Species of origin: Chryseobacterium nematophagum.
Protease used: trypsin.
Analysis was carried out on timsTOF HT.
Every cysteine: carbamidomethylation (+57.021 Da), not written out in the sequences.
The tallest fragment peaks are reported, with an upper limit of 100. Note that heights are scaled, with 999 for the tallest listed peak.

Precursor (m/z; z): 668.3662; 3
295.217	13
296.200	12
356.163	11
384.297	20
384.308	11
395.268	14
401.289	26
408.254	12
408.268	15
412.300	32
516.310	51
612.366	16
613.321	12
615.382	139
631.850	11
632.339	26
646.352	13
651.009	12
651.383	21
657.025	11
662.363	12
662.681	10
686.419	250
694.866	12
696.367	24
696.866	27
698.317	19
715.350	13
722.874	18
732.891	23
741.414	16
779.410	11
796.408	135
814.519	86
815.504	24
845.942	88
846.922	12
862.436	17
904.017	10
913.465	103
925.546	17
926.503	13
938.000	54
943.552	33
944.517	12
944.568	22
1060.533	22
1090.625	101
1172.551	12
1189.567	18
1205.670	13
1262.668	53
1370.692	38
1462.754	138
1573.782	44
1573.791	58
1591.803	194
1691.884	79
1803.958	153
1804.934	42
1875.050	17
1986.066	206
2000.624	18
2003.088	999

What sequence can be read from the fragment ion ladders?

Since the precursor at m/z 668.3662 has charge 3+, its neutral mass is 2002.077 Da.

For the y series, read from the C-terminus and start from water plus a proton (19.018):
y(n) 401.289: +382.271 = residues not identified by this step
y(n) 516.310: +115.021 = D
y(n) 615.382: +99.072 = V
y(n) 686.419: +71.037 = A
y(n) 814.519: +128.100 = K
y(n) 943.552: +129.033 = E
y(n) 1090.625: +147.073 = F
y(n) 1205.670: +115.045 = D
y(n) 1462.754: +257.084 = a mass that would fit C(+57.02) + P, or E + Q
y(n) 1591.803: +129.049 = E
y(n) 1803.958: +212.155 = a mass that would fit L/I + V
Mass difference, last y ion to MH+: 199.13 = a mass that would fit A + K

The b ions, taken from the N-terminus, build up from a proton (1.007):
b(n) 412.300: +411.293 = residues not identified by this step
b(n) 612.366: +200.066 = a mass that would fit A + E
b(n) 741.414: +129.048 = E
b(n) 913.465: +172.051 = a mass that would fit D + G
b(n) 1060.533: +147.068 = F
b(n) 1189.567: +129.034 = E

Joining the ladders at b 612.366 and y 1462.754: 71.03 = A
Joining the ladders at b 741.414 and y 1205.670: 57.01 = G

Sequence with mass gaps: <gap 199.13><gap 212.155>EAEGDFEKAVD<gap 382.271>.

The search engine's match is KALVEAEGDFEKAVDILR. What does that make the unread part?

199.13 = KA (calculated 199.132)
212.155 = LV (calculated 212.152)
382.271 = ILR (calculated 382.269)
Its calculated mass is 2002.074 Da, and the precursor gives 2002.077.

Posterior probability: 99%
Fragment assignments: 295.217 is b3-18; 296.200 is b3-17; 384.297 is a4; 395.268 is b4-17; 401.289 is y3; 412.300 is b4; 516.310 is y4; 612.366 is b6; 615.382 is y5; 631.850 is y11^2; 662.363 is precursor-18^3; 662.681 is precursor-17^3; 686.419 is y6; 694.866 is b13^2; 696.367 is y12^2; 696.866 is y12^2+i; 722.874 is y13-18^2; 741.414 is b7; 796.408 is y14^2; 814.519 is y7; 845.942 is y15^2; 913.465 is b9; 925.546 is y8-18; 938.000 is y17^2; 943.552 is y8; 1060.533 is b10; 1090.625 is y9; 1172.551 is b11-17; 1189.567 is b11; 1205.670 is y10; 1262.668 is y11; 1370.692 is b13-18; 1462.754 is y13; 1573.782 is y14-18; 1591.803 is y14; 1803.958 is y16; 2003.088 is precursor